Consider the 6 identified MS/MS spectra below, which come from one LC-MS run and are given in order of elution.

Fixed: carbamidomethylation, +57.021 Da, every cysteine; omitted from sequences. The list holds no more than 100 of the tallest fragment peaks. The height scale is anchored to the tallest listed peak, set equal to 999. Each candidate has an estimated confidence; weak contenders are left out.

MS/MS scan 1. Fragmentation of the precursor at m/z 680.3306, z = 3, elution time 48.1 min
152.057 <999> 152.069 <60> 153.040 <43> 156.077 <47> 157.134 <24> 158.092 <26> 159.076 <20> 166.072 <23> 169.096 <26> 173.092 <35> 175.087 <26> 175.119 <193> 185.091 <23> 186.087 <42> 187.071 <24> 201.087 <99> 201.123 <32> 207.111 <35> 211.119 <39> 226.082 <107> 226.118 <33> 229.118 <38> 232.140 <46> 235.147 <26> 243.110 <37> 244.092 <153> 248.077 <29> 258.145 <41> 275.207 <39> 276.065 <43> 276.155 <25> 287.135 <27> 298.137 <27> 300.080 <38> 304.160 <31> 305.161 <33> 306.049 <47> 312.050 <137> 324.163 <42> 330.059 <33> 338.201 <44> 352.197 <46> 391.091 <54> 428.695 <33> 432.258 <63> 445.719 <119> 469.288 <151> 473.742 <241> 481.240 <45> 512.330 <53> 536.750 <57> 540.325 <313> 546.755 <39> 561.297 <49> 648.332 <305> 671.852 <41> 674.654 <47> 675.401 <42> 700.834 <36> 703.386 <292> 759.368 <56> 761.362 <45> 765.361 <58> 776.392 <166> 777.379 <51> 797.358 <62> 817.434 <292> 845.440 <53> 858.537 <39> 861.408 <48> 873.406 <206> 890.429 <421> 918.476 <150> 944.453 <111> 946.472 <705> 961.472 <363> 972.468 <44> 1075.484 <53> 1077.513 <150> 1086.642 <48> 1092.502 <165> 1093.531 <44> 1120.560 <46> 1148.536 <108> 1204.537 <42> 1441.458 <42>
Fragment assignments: y2 at 276.16 | y3 at 432.26 | y4 at 561.30 | y5 at 648.33 | y6 at 776.39 | y7 at 890.43 | y7²⁺ at 445.72 | y8 at 961.47 | y8²⁺ at 481.24 | y9 at 1092.50 | y9²⁺ at 546.76 | b4 at 469.29 | b4²⁺ at 235.15 | b5 at 540.33 | b6 at 703.39 | b6²⁺ at 352.20 | b7 at 817.43 | b8 at 946.47 | b8²⁺ at 473.74 | b9 at 1077.51 | b10 at 1148.54 | y2-H2O at 258.15 | y6-NH3 at 759.37 | y7-NH3 at 873.41 | y8-NH3 at 944.45 | y9-NH3 at 1075.48 | y10-NH3 at 1204.54 | b2-NH3 at 211.12 | a5 at 512.33 | a8 at 918.48 | a10 at 1120.56 | internal AN-CO at 158.09 | internal AN at 186.09 | internal NE-H2O at 226.08 | internal NQ at 243.11 | internal NE at 244.09
Ranking:
#1 ARIQAYNEMANQSEREK as its M+1 isotope: firm

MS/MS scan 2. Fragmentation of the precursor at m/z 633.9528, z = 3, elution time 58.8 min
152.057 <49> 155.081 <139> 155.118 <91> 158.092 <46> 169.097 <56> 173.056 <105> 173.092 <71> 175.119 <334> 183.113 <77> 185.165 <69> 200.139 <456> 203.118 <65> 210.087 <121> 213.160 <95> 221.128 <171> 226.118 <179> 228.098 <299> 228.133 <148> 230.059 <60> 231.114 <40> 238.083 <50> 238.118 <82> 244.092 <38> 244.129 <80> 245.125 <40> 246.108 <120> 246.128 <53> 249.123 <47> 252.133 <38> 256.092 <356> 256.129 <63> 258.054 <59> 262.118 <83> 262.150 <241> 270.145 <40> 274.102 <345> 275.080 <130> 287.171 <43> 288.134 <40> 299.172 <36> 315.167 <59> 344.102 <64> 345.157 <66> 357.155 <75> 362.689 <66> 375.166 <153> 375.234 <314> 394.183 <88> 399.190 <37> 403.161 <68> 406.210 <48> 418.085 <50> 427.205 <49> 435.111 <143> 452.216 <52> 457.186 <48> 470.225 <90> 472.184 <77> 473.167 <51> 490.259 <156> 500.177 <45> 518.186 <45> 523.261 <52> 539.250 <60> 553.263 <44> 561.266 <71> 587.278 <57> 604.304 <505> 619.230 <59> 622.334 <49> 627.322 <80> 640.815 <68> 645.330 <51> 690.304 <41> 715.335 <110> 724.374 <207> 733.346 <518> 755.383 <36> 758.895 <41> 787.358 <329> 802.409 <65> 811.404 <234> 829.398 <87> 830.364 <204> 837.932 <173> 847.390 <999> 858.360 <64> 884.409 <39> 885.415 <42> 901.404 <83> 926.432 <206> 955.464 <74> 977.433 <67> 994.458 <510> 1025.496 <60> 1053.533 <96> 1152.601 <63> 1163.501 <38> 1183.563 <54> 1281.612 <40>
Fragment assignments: y1 at 175.12 | y3 at 427.21 | y5 at 627.32 | y6 at 724.37 | y6²⁺ at 362.69 | y7 at 811.40 | y7²⁺ at 406.21 | y8 at 926.43 | y9 at 1025.50 | y11 at 1183.56 | y12²⁺ at 640.82 | b2 at 275.08 | b3 at 435.11 | b5 at 619.23 | y1-NH3 at 158.09 | y4-NH3 at 523.26 | b2-NH3 at 258.05 | b3-NH3 at 418.09
Ranking:
#1 CNCIAPGTVDSPSLHDR as its M+1 isotope: firm

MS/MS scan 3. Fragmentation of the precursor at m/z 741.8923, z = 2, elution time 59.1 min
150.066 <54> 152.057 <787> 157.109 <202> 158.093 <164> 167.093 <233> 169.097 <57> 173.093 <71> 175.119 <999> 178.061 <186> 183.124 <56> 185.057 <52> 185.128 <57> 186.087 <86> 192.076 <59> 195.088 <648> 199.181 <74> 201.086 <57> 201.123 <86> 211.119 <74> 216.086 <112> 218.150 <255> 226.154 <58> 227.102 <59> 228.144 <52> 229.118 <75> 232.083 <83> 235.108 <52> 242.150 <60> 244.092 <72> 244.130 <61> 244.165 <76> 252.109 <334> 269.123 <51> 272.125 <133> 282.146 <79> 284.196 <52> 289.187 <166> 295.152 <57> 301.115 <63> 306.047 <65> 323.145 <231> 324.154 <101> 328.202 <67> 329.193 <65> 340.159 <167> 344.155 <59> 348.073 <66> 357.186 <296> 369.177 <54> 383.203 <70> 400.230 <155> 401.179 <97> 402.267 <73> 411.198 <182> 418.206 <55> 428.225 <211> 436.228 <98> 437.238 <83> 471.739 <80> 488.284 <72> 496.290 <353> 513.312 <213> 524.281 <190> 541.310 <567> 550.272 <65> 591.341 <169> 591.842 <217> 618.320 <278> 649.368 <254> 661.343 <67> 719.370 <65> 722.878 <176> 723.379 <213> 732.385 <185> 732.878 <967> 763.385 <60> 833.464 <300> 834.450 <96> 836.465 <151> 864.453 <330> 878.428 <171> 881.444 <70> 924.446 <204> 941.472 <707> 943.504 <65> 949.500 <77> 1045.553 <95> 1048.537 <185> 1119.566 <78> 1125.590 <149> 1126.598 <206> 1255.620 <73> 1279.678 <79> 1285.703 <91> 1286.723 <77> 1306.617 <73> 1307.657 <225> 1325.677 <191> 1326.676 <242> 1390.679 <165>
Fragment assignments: y1 at 175.12 | y4 at 418.21 | y6 at 618.32 | y9 at 941.47 | y11 at 1125.59 | y13 at 1325.68 | b2 at 228.14 | b3 at 357.19 | b4 at 428.23 | b5 at 541.31 | b8 at 864.45 | b13 at 1307.66 | y1-H2O at 157.11 | y1-NH3 at 158.09 | y3-NH3 at 344.16 | y4-NH3 at 401.18 | y9-NH3 at 924.45 | b2-NH3 at 211.12 | b3-NH3 at 340.16 | b4-NH3 at 411.20 | b5-NH3 at 524.28 | a3 at 329.19 | a4 at 400.23 | a5 at 513.31 | a8 at 836.47 | p-H2O²⁺ at 732.39 | p-NH3²⁺ at 732.88 | internal GGE at 244.09 | internal AEA at 272.13 | internal PPE at 324.15 | internal LPPE at 437.24 | y11+i at 1126.60 | y13+i at 1326.68
Ranking:
#1 RAEALPPELSGGER as its M+1 isotope: firm

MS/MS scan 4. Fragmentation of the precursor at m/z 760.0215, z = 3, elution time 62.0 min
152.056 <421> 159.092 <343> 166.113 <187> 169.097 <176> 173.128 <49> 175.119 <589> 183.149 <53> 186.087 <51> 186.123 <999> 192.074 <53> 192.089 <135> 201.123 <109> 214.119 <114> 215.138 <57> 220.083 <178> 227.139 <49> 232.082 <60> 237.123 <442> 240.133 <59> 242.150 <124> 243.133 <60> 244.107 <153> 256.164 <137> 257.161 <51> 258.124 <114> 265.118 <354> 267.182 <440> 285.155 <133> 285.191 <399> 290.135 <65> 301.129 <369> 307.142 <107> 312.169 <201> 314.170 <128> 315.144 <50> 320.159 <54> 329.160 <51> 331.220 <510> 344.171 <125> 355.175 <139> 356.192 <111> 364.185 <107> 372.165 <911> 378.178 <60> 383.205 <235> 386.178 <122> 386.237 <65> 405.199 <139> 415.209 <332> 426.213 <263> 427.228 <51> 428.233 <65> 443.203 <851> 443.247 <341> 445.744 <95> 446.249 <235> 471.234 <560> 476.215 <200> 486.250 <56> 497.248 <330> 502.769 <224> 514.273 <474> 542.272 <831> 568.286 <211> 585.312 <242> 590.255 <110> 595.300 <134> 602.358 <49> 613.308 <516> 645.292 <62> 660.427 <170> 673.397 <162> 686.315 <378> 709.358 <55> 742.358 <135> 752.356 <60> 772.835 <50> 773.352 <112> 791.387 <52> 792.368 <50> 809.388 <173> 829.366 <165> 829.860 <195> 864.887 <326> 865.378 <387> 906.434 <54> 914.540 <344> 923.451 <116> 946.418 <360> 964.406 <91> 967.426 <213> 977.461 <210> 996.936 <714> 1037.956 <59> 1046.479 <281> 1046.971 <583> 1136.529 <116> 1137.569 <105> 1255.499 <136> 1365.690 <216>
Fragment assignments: y1 at 175.12 | y2 at 331.22 | y2²⁺ at 166.11 | y3 at 446.25 | y6 at 809.39 | y6²⁺ at 405.20 | y11²⁺ at 686.32 | y14²⁺ at 829.37 | y15²⁺ at 864.89 | y16²⁺ at 946.42 | y17²⁺ at 996.94 | y18²⁺ at 1046.48 | b2 at 186.12 | b3 at 285.19 | b4 at 386.24 | b9 at 906.43 | y3-H2O at 428.23 | y5-NH3 at 645.29 | y6-H2O at 791.39 | y6-NH3 at 792.37 | y8-NH3 at 964.41 | y18-NH3²⁺ at 1037.96 | b2-NH3 at 169.10 | b3-H2O at 267.18 | internal VTY at 364.19
Ranking:
#1 GKVTYANGDVYQGDFTDDRR as its M+1 isotope: firm

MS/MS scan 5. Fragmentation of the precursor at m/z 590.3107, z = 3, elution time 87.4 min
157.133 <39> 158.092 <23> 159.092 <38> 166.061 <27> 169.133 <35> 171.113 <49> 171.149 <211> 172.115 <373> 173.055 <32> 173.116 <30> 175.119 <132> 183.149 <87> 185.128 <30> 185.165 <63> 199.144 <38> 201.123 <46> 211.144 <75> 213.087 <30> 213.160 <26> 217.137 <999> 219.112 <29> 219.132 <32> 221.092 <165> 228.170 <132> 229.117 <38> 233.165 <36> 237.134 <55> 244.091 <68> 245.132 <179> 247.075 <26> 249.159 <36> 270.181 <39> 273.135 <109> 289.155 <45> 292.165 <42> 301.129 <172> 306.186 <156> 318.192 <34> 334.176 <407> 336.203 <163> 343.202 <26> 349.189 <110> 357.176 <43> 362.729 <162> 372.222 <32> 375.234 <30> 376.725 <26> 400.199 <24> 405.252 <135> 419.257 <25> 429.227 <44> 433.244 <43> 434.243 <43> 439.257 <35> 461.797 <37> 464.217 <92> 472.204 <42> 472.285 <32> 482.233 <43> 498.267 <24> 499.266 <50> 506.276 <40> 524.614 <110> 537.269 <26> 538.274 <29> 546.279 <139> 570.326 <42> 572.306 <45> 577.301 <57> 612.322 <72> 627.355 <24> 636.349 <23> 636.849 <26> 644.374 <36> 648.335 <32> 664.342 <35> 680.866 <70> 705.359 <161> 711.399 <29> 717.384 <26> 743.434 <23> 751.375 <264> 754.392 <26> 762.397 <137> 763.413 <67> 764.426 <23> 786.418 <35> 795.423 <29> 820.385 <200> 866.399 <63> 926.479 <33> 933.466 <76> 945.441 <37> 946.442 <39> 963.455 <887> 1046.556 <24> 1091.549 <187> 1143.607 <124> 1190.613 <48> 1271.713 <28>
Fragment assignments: y1 at 175.12 | y3 at 375.23 | y4 at 506.28 | y6 at 664.34 | y7 at 751.38 | y8 at 866.40 | y9 at 963.46 | y9²⁺ at 482.23 | y10 at 1091.55 | y10²⁺ at 546.28 | y11 at 1190.61 | y13²⁺ at 680.87 | y14²⁺ at 762.40 | b2 at 245.13 | y1-NH3 at 158.09 | y9-H2O at 945.44 | y10-H2O²⁺ at 537.27 | a2 at 217.14 | internal GL at 171.11 | internal LV-CO at 185.17 | internal SL at 201.12 | internal PD at 213.09 | internal LV at 213.16 | internal YG at 221.09 | internal VK at 228.17 | internal GLV at 270.18 | internal IYG at 334.18 | internal YGLV at 433.24 | y9-H2O+i at 946.44
Ranking:
#1 MIYGLVKPDSGTMSLR as its M+1 isotope: firm

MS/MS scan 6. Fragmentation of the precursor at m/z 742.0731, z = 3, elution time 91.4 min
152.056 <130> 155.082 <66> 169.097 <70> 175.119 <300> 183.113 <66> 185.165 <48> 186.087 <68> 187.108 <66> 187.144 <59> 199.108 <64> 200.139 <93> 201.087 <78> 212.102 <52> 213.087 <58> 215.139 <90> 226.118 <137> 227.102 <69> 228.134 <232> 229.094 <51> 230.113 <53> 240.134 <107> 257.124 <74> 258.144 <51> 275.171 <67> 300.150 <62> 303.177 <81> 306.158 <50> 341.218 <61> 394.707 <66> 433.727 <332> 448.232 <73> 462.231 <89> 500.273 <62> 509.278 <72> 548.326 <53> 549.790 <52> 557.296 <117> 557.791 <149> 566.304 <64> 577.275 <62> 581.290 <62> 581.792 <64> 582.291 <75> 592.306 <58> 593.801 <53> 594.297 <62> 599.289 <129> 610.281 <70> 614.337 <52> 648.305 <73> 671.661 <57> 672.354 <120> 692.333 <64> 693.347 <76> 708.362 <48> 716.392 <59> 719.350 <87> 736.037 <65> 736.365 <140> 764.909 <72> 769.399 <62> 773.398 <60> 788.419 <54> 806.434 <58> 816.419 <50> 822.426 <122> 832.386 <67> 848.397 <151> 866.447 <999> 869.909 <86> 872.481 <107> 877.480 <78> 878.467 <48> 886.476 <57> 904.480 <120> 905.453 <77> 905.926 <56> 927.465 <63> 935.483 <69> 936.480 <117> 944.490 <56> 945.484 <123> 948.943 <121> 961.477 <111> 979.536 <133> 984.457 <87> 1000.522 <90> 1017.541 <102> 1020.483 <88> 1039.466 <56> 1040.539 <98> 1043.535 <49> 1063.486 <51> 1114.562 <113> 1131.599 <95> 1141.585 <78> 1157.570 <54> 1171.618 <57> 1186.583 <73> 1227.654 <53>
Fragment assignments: y1 at 175.12 | y4 at 462.23 | y5 at 599.29 | y5²⁺ at 300.15 | y7 at 769.40 | y8 at 866.45 | y8²⁺ at 433.73 | y9 at 979.54 | b2 at 228.13 | b10 at 1017.54 | b10²⁺ at 509.28 | b11 at 1131.60 | b11²⁺ at 566.30 | b7-NH3 at 672.35 | b8-NH3 at 773.40 | b9-NH3 at 886.48 | b10-NH3 at 1000.52 | b10-H2O²⁺ at 500.27 | b11-NH3 at 1114.56 | b11-H2O²⁺ at 557.30 | b11-NH3²⁺ at 557.79 | b12-NH3 at 1227.65 | b17-H2O²⁺ at 872.48 | a2 at 200.14 | internal PG at 155.08 | internal AP at 169.10 | internal TI-CO at 187.14 | internal TI at 215.14 | internal NN at 229.09 | internal GVT-H2O at 240.13 | internal GVT at 258.14 | internal APH at 306.16 | internal NLL at 341.22
Ranking:
#1 QVAPHGVTINNLLPGIHATDR as its M+1 isotope: good

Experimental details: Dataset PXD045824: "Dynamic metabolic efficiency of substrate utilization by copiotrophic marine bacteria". The study covers Alteromonas macleodii and Ruegeria pomeroyi DSS-3. Sample conditions: strain: DSS-3; material: cells; medium: glucose + acetate. For digestion, trypsin was used. Spectrometer: Orbitrap Fusion.